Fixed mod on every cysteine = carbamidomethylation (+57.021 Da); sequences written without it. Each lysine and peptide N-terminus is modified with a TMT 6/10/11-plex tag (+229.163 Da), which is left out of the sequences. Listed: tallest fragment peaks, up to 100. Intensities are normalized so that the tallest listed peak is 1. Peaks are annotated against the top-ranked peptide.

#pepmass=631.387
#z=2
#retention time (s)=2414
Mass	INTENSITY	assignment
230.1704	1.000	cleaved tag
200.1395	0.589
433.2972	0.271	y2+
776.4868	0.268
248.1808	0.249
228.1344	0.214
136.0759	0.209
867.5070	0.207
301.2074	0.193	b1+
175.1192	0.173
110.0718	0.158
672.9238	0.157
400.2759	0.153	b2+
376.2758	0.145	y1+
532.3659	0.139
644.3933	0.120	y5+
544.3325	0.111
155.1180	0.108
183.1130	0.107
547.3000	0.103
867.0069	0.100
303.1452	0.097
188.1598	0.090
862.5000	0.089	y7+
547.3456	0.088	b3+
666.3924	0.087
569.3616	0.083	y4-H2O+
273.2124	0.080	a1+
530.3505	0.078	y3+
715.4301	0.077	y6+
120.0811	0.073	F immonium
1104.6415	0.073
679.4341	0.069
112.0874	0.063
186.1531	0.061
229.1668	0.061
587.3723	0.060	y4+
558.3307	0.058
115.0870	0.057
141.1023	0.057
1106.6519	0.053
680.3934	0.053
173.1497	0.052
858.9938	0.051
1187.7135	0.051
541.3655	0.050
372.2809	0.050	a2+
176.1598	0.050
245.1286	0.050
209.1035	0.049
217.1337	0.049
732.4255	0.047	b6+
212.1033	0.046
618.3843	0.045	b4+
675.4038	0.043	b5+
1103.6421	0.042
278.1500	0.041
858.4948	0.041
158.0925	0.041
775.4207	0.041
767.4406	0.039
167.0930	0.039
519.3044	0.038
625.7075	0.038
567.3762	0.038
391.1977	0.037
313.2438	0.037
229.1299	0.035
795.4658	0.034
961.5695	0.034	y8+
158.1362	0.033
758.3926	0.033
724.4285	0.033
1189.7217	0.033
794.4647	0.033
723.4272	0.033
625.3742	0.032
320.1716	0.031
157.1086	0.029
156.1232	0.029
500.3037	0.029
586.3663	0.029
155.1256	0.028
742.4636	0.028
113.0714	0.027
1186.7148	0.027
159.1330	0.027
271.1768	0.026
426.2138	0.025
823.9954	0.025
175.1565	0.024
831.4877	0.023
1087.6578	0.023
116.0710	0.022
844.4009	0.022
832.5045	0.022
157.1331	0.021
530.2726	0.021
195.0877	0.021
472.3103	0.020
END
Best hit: AVFAGGPGK
Confidence: very strong, 99%
Formula: C53[13C]8H98N12[15N]2O14 | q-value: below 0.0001 | Protein match: Phycobilisome rod-core linker polypeptide (Synpcc7942_2030, Q31LK9) | Location: 194-202 | Protein's organism: Synechococcus elongatus | Measured neutral mass: 1260.759 Da

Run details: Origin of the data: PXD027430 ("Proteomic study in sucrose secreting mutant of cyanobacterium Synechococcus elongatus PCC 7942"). Sample species: Synechococcus elongatus PCC 7942 = FACHB-805. Proteomic analysis of a Synechococcus elongatus PCC 7942 strain engineered for inducible sucrose secretion, to see how sucrose export changes the proteome. Samples were TMT-labelled and pooled, so the single run holds several conditions mixed together. Sample conditions: strain: PCC 7942. Enzyme: trypsin. Note that the instrument was Q Exactive HF.